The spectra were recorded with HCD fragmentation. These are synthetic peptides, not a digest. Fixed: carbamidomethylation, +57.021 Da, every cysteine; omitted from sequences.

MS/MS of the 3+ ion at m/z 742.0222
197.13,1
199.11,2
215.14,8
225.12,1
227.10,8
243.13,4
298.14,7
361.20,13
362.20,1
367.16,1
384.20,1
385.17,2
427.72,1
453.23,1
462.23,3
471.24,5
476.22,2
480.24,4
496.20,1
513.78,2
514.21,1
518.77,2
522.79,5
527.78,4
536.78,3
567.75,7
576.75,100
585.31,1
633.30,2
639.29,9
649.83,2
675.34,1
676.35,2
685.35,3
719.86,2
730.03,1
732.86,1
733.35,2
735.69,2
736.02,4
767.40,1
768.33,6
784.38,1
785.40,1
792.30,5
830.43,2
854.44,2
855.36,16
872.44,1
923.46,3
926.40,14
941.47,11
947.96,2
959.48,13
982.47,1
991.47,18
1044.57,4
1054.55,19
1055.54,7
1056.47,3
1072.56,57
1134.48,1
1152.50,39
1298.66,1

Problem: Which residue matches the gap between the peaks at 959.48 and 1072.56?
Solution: Observed difference: 113.08. Matching residue: leucine or isoleucine (L/I). Residue mass: 113.08.

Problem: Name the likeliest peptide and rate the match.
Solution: EISGERLSSIPEASEYDWR
ID confidence: 99%

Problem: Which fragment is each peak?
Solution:
199.11,PE-CO internal
215.14,a2
225.12,b2-H2O
227.10,PE internal
243.13,b2
298.14,PEA internal
361.20,y2
384.20,b7-H2O 2+
385.17,PEAS internal
427.72,b8-H2O 2+
471.24,b9-H2O 2+
476.22,y3
480.24,b9 2+
514.21,PEASE internal
527.78,b10-H2O 2+
536.78,b10 2+
567.75,y9-H2O 2+
576.75,y9 2+
585.31,b11 2+
633.30,y10 2+
639.29,y4
649.83,b12 2+
676.35,b13-H2O 2+
685.35,b13 2+
719.86,b14-H2O 2+
736.02,precursor-H2O 3+
767.40,b7-H2O
768.33,y5
784.38,b15-H2O 2+
854.44,b8-H2O
855.36,y6
872.44,b8
926.40,y7
941.47,b9-H2O
947.96,y16 2+
959.48,b9
982.47,y17-H2O 2+
991.47,y17 2+
1044.57,a10
1054.55,b10-H2O
1055.54,b10-NH3
1072.56,b10
1134.48,y9-H2O
1152.50,y9
1298.66,b12